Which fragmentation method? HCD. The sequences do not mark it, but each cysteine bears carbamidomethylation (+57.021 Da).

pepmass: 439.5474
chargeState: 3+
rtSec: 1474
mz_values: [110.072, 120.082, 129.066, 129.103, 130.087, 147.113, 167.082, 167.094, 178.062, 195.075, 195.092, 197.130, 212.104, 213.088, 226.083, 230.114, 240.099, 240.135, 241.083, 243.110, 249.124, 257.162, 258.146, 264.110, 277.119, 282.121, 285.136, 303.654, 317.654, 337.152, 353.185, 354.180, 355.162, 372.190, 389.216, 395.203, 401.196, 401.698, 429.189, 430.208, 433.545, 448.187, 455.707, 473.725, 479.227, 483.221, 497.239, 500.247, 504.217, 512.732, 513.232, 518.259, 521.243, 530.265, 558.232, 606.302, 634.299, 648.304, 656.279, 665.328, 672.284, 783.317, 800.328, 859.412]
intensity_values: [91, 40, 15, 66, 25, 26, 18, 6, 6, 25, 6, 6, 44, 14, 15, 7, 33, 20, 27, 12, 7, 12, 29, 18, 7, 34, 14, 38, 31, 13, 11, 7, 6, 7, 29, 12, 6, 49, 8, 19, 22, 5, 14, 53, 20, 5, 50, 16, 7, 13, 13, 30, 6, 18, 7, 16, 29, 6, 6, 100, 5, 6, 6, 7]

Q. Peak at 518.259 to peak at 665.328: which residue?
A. A difference of 147.069 is observed; it matches phenylalanine (F), residue mass 147.068.

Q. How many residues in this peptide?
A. It has 11 residues.

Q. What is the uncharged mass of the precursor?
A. 1315.620 Da; that is (m/z − 1.00728) times 3.

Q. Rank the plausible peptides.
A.
  QELSGHFENQK (confidence 99%)

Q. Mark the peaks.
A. 110.072 immonium H; 120.082 immonium F; 129.103 y(1)-H2O; 130.087 y(1)-NH3; 147.113 y(1); 230.114 a(2); 240.099 b(2)-H2O; 241.083 b(2)-NH3; 243.110 int(NQ); 249.124 int(FE-CO); 257.162 y(2)-H2O; 258.146 y(2)-NH3; 264.110 int(SGH-H2O); 277.119 int(FE); 282.121 int(SGH); 285.136 int(HF); 317.654 b(6)-H2O++; 353.185 b(3)-H2O; 372.190 y(3)-NH3; 389.216 y(3); 395.203 int(LSGH); 401.698 y(6)++; 429.189 int(SGHF); 430.208 y(7)++; 433.545 parent-H2O+++; 455.707 b(8)-H2O++; 473.725 y(8)++; 497.239 b(5)-H2O; 500.247 y(4)-H2O; 512.732 b(9)-H2O++; 513.232 b(9)-H2O++ M+1; 518.259 y(4); 530.265 y(9)++; 634.299 b(6)-H2O; 648.304 y(5)-NH3; 665.328 y(5); 859.412 y(7)